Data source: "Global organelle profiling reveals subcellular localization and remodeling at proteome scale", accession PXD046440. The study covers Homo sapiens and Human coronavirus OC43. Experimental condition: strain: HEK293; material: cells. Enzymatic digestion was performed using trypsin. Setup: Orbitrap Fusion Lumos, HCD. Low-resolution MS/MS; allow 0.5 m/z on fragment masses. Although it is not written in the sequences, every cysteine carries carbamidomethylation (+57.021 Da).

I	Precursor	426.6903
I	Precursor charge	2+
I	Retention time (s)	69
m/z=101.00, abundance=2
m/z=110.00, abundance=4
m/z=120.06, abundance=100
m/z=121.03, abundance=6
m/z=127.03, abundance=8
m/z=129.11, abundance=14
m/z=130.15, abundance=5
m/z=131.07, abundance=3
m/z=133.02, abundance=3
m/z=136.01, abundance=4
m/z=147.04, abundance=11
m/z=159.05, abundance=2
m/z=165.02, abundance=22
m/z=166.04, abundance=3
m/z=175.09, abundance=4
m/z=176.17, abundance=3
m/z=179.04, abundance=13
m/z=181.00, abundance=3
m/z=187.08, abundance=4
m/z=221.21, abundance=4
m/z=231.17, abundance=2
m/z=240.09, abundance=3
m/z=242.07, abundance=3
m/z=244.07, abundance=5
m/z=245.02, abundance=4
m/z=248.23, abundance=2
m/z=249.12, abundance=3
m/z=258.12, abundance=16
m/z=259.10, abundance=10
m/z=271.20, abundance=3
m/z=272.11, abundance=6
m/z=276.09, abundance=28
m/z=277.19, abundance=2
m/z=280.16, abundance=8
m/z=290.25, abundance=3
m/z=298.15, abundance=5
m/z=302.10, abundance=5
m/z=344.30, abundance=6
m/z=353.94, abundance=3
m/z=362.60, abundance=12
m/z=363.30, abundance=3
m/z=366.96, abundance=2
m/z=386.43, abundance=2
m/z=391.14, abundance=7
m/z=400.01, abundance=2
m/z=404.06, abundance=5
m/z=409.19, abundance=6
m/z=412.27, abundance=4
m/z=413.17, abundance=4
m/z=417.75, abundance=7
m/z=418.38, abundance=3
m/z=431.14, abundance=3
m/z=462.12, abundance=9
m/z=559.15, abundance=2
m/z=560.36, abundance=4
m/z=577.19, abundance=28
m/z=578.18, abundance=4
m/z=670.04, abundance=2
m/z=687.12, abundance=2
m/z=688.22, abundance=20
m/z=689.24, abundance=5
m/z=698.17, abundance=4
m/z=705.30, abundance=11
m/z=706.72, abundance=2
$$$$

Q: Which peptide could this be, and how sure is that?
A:
- FQDADEK (confident, 99%)

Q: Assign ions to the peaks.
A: 577.19 = y5+ or b5+ | 276.09 = y2+ or b2+ | 688.22 = b6-H2O+ or y6-NH3+ | 258.12 = b2-H2O+ or y2-H2O+ | 129.11 = y1-H2O+ | 147.04 = y1+ | 705.30 = y6+ | 462.12 = b4+ or y4+ | 280.16 = y5-H2O++

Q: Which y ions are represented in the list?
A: y1 and y6.